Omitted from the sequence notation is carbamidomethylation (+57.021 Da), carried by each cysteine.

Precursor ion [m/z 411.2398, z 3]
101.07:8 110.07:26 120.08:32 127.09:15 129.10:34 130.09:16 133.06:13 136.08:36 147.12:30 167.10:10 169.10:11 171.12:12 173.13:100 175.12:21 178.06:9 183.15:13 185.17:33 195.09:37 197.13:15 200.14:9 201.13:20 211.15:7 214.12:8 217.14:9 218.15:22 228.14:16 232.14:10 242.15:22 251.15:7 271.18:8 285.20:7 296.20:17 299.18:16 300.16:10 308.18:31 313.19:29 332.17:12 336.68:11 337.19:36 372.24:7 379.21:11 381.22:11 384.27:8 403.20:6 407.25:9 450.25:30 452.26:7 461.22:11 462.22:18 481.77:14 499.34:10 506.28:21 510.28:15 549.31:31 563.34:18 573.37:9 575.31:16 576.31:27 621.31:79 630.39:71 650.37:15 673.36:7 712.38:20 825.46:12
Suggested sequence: VIGHIYPAYAK (99%)
Chemical formula: C60H90N14O14 | Calculated mass: 1230.6761 Da | Error: +17.4 ppm | Share of listed intensity explained: 31% | Bond coverage: 9 of 10 | Protein: Glycerol-3-phosphate acyltransferase (plsY, A0A1D2L603) | Position in protein: 92-102 | Protein's organism: Brochothrix thermosphacta
Assigned peaks: 110.07 H immonium; 129.10 y1-18; 130.09 y1-17; 136.08 Y immonium; 147.12 y1; 185.17 a2; 200.14 y2-18; 201.13 y2-17; 218.15 y2; 308.18 int. IGH; 332.17 int. YPA; 381.22 y3; 403.20 int. PAYA; 407.25 b4; 452.26 y4; 481.77 y8^2; 510.28 y9^2; 549.31 y5; 712.38 y6; 825.46 y7

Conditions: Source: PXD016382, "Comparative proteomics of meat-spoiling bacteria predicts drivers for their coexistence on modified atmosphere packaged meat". The sample: material: bacterial cells; medium: meat simulation medium; time: exponential growth phase. The enzyme used for digestion was trypsin. The spectra come from Q Exactive HF-X, and fragmentation was by HCD.